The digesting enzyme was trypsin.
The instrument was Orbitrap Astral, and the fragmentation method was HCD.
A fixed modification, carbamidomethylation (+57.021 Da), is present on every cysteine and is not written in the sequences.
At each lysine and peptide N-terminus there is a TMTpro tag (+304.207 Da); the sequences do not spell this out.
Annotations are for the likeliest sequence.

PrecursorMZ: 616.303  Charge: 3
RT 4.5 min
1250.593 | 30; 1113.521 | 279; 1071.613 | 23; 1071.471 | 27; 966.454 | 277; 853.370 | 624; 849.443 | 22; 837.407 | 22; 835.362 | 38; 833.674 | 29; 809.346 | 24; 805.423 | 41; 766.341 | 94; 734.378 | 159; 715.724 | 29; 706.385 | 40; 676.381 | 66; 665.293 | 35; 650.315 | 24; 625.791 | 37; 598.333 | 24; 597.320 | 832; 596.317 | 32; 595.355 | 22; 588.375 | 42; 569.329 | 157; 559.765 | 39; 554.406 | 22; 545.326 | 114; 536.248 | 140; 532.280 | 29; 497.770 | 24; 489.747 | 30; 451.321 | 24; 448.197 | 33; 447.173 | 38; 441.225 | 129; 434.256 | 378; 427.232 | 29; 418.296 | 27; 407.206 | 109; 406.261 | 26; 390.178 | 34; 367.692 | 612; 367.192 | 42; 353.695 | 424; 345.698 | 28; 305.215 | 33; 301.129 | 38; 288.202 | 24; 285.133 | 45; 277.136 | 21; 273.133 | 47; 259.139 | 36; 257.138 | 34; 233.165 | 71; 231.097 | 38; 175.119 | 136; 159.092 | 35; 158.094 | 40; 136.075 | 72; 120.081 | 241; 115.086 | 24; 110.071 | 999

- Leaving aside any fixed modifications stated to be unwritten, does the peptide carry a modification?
  No.

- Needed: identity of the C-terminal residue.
  R (arginine).

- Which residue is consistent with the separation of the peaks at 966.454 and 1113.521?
  The residue mass of phenylalanine (F) is 147.068, which matches the gap of 147.067.

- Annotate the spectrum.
  y_1 +R (175.119) | y_3 +MT (407.206) | y_4 +E (536.248) | y_5 +E (665.293) | y_6 +T (766.341) | y_7 +S (853.370) | y_8 +I (966.454) | y_9 +F (1113.521) | y_10++ +H (625.791) | b_1 +E (434.256) | b_2 +Y (597.320) | b_3 +H (734.378) | b_3++ (367.692) | b_4++ +F (441.225) | b_5++ +I (497.770) | y_1-NH3 (158.094) | y_2-NH3 (259.139) | y_3-NH3 (390.178) | y_7-H2O (835.362) | b_6-H2O++ (532.280) | a_1 (406.261) | a_2 (569.329) | a_3 (706.385) | internal-TE (231.097) | internal-HF-CO (257.138) | internal-YH-CO (273.133) | internal-HF (285.133) | internal-YH (301.129) | internal-STEE (447.173) | internal-YHF (448.197) | Imm-H (110.071) | Imm-F (120.081) | Imm-Y (136.075) | tag ion (305.215)

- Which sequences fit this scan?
  EYHFISTEEMTR
How sure: 99%

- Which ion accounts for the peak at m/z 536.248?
  It is y_4 at m/z 536.248: the last 4 residues (EMTR), charge 1+.